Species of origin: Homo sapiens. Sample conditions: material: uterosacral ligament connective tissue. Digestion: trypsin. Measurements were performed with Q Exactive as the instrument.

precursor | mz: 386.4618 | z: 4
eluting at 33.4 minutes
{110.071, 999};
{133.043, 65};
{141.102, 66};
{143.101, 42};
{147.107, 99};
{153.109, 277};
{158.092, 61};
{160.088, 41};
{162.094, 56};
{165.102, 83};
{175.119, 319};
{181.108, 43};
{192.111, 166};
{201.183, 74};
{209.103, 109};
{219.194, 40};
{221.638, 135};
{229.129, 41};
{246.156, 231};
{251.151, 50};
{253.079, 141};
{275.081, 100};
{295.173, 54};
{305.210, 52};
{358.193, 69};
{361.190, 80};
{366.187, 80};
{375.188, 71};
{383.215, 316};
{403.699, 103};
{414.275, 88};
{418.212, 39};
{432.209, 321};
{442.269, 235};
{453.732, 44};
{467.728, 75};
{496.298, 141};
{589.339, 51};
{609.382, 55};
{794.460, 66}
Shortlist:
#1 (itraq8)-HFC(cam)GGALIHAR (prob. 0.99)
Theoretical neutral mass: 1541.8192 Da; Share of listed intensity explained: 78%; Backbone bonds with an ion: 10 of 10; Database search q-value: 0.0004; Precursor neutral mass: 1541.818 Da; Order not shown by the fragments: none
Fragment ions:
immonium H	110.071
immonium C(cam)	133.043
y(1)-NH3	158.092
y(1)	175.119
internal HA-CO	181.108
y(3)^2	192.111
internal HA	209.103
b(1)^2	221.638
y(2)-NH3	229.129
y(2)	246.156
internal IH	251.151
internal C(cam)GG	275.081
b(2)^2	295.173
cleaved tag	305.210
y(3)-NH3	366.187
b(3)^2	375.188
y(3)	383.215
b(4)^2	403.699
a(1)	414.275
b(5)^2	432.209
b(1)	442.269
b(6)^2	467.728
y(4)	496.298
b(2)	589.339
y(5)	609.382
y(8)	794.460